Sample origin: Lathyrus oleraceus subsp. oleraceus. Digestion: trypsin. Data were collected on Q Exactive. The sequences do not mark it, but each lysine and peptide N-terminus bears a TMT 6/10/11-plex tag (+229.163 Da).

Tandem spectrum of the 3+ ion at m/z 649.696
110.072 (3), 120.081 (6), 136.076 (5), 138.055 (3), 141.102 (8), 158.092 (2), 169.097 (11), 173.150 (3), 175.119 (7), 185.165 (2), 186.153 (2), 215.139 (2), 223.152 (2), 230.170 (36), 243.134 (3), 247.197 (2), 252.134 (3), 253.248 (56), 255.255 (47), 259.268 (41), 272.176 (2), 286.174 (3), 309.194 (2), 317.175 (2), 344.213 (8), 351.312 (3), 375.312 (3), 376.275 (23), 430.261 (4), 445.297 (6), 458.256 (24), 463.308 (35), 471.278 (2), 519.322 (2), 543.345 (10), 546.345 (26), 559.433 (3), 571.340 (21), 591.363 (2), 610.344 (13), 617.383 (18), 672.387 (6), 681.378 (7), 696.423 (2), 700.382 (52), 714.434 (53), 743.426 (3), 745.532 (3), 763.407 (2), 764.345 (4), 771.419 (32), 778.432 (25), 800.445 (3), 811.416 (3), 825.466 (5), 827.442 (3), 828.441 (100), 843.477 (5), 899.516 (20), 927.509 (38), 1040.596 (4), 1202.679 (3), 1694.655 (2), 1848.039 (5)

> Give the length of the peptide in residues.
14 residues.

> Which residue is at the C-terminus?
Lysine (K).

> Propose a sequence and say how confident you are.
NNLEAGVIEPAM[Oxidation]SK, probability 0.99

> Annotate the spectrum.
  376.275 y1+
  463.308 y2+
  610.344 y3+
  681.378 y4+
  778.432 y5+
  344.213 b1+
  458.256 b2+
  571.340 b3+
  700.382 b4+
  771.419 b5+
  828.441 b6+
  927.509 b7+
  1040.596 b8+
  445.297 y2-H2O+
  223.152 y2-H2O++
  546.345 y3-CH4SO+
  617.383 y4-CH4SO+
  714.434 y5-CH4SO+
  843.477 y6-CH4SO+
  811.416 b6-NH3+
  430.261 a2+
  543.345 a3+
  672.387 a4+
  743.426 a5+
  800.445 a6+
  899.516 a7+
  141.102 int(PA-CO)
  169.097 int(PA)
  215.139 int(LE-CO)
  243.134 int(LE)
  230.170 whole tag

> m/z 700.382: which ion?
For m/z 700.382, the assignment is b4+: the first 4 residues (NNLE), charge 1+.